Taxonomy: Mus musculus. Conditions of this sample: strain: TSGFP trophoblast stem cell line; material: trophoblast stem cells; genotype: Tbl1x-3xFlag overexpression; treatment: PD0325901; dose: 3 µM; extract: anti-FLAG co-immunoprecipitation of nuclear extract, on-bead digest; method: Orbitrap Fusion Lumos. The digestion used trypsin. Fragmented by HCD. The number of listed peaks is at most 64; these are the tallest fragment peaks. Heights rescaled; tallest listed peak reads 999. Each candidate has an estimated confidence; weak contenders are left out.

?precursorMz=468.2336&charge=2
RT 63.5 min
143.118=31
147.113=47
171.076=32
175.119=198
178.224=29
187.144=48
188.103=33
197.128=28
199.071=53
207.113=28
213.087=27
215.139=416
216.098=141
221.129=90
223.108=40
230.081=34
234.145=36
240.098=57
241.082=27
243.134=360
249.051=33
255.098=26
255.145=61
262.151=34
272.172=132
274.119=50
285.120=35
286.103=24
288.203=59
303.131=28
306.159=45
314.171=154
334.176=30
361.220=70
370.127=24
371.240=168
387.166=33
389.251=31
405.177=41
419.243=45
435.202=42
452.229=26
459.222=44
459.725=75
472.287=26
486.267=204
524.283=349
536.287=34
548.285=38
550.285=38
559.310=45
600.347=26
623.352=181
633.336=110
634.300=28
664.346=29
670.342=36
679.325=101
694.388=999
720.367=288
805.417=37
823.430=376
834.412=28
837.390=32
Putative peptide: TNSFDVPR
Match probability: 99%
Modified residues: none | Formula: C40H62N12O14 | Intensity explained: 25% | Bonds covered: 7 of 7 | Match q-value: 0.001 | From protein: Homeobox protein Rhox5 (Rhox5, P52651) | Neutral mass: 934.453 Da | Stretches of unproven order: none
Assignments: 720.367 y6; 486.267 y4; 175.119 y1; 371.240 y3; 216.098 b2; 272.172 y2; 633.336 y5; 255.145 y2-NH3; 199.071 b2-NH3; 459.222 parent-H2O^2; 285.120 b3-H2O; 188.103 a2; 834.412 y7; 303.131 b3; 286.103 b3-NH3
Probable co-eluting peptide: IEAVYVSR, charge 2, m/z 468.76; its peaks: 243.134 b2; 262.151 y2; 314.171 b3; 361.220 y3; 524.283 y4; 623.352 y5; 694.388 y6; 823.430 y7